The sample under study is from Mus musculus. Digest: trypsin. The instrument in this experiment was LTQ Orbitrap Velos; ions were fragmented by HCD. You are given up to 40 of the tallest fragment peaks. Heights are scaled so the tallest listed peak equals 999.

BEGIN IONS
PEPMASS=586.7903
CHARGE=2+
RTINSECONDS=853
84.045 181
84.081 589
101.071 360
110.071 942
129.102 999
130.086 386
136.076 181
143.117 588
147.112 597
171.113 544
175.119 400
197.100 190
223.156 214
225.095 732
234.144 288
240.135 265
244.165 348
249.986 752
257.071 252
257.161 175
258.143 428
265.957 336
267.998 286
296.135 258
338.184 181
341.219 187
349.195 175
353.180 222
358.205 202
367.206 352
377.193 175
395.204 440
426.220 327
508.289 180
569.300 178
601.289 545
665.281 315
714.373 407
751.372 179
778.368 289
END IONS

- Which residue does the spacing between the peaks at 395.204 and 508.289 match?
  The peaks are 113.085 apart, matching leucine or isoleucine (L/I) with residue mass 113.084.

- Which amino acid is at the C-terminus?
  Lysine (K).

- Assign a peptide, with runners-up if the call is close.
  VASHINEM(ox)QK - firm, 99%

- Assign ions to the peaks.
  E-H2O immonium = 84.045 | K-NH3 immonium = 84.081 | Q immonium = 101.071 | H immonium = 110.071 | y1-H2O = 129.102 | y1-NH3 = 130.086 | a2 = 143.117 | y1 = 147.112 | b2 = 171.113 | b3-H2O = 240.135 | y2-H2O = 257.161 | b3 = 258.143 | internal-ASH = 296.135 | y3-CH4SO = 358.205 | a4 = 367.206 | b4-H2O = 377.193 | b4 = 395.204 | b5 = 508.289 | y5-CH4SO = 601.289 | y5 = 665.281 | y6-CH4SO = 714.373 | b7 = 751.372 | y6 = 778.368

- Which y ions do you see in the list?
  y1, y5 and y6.

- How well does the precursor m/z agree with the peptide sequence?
  Expected m/z 586.7901; deviation +0.4 ppm.

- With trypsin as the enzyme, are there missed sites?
  No site was missed.